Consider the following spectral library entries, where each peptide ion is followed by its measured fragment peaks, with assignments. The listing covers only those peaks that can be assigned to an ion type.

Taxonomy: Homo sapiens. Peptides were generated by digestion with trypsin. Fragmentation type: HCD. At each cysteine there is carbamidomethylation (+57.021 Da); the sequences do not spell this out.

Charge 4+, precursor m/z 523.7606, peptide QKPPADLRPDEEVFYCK
147.113 14 y1
201.123 44 internal DL-CO
229.118 32 internal DL
239.150 46 b2-H2O
240.134 33 b2-NH3
283.144 14 internal FY-CO
289.132 10 y2-H2O
290.116 9 y2-NH3
307.143 80 y2
309.142 20 y4^2
311.138 9 internal FY
324.102 12 internal YC
337.186 9 b3-NH3
367.199 15 b7-NH3^2
381.176 15 internal PPAD
470.206 69 y3
551.285 11 b10-NH3^2
612.628 22 y15^3
615.315 11 b11-H2O^2
615.808 22 b11-NH3^2
616.309 22 b11-NH3^2 iso1
617.275 100 y4
620.300 9 b6-NH3
679.839 26 b12-H2O^2
680.332 58 b12-NH3^2
688.847 10 b12^2
716.346 20 y5
728.352 11 y11^2
785.866 11 y12^2
869.903 17 y14^2
Match confidence: 99%

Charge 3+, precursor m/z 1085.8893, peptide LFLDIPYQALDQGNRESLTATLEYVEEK
120.081 13 F immonium
201.124 3 internal SL
229.119 7 internal LD
233.165 38 a2
258.146 2 y2-H2O
261.160 48 b2
276.156 5 y2
342.203 17 internal LDI
374.245 10 b3
376.187 23 internal FLD
387.188 6 y3-H2O
389.182 7 internal PYQ
405.199 5 y3
460.218 3 internal PYQA
461.278 9 a4
471.260 2 b4-H2O
489.272 67 b4
504.270 6 y4
574.362 17 a5
602.356 14 b5
667.330 9 y5
688.331 8 internal PYQALD
778.375 2 y6-H2O
796.370 4 y6
909.456 4 y7
975.482 2 y17-NH3^2
983.988 7 y17^2
1010.504 5 y8
1041.511 5 y18^2
1081.537 4 y9
1098.049 4 y19^2
1133.568 8 y20^2
1182.591 5 y10
1189.090 4 y21-NH3^2
1197.599 3 y21^2
1279.137 4 y22^2
1279.628 7 y22^2 iso1
1318.665 4 y23-H2O^2
1319.146 10 y23-NH3^2
1327.652 100 y23^2
1384.200 7 y24^2
1441.712 10 y25^2
1498.273 7 y26^2
1966.994 4 y17
Match confidence: 99%